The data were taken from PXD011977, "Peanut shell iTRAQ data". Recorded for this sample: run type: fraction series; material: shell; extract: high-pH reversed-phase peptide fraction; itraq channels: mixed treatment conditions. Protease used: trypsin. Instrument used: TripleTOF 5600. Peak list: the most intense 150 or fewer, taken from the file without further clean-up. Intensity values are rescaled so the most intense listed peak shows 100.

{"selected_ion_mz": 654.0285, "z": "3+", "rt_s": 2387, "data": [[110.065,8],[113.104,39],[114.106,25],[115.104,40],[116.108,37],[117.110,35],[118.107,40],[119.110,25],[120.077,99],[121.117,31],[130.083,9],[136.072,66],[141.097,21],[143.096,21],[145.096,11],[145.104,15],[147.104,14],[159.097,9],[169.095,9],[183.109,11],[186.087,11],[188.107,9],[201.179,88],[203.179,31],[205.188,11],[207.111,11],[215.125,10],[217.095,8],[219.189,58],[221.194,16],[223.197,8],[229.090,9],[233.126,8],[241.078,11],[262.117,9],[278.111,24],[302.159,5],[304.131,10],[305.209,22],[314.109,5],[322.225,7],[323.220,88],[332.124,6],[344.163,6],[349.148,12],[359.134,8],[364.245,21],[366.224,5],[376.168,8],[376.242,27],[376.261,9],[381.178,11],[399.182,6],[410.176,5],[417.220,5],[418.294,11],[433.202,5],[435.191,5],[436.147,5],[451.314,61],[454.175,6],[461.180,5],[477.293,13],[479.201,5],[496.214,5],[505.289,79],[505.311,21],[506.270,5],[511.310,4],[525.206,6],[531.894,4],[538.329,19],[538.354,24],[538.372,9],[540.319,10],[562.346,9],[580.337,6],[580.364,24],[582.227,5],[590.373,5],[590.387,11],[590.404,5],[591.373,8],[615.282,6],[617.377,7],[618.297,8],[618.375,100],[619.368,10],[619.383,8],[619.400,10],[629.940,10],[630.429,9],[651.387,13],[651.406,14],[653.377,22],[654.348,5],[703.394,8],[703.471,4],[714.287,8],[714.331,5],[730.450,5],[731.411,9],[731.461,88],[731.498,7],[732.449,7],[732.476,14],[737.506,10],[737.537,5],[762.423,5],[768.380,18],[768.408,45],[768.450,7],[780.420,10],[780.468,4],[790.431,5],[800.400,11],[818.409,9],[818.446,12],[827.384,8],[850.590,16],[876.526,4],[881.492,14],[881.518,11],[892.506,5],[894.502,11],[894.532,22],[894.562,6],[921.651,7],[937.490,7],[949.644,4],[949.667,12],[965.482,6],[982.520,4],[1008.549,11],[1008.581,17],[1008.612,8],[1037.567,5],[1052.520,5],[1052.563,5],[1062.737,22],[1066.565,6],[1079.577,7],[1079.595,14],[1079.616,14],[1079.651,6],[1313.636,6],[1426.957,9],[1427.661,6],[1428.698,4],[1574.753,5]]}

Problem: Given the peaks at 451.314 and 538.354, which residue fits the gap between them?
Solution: Observed difference: 87.040. Matching residue: serine (S). Residue mass: 87.032.

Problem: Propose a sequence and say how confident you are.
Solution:
  [iTRAQ8plex]-AEILYNAIDDSK[iTRAQ8plex] (prob. 0.99)

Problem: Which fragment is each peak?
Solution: reporter (113.104), reporter (114.106), reporter (115.104), reporter (116.108), reporter (117.110), reporter (118.107), reporter (119.110), reporter (121.117), int(YNA) (349.148), b1+ (376.242), y1+ (451.314), a2+ (477.293), b2+ (505.289), y2+ (538.354), a3+ (590.387), b3+ (618.375), b3+ isotope (619.383), b4+ (731.461), y4+ (768.408), b5-H2O+ (876.526), y5+ (881.492), b5+ (894.532), b6+ (1008.581), y7+ (1066.565), b7+ (1079.595)

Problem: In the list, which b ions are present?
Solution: b1, b2, b3, b4, b5, b6 and b7.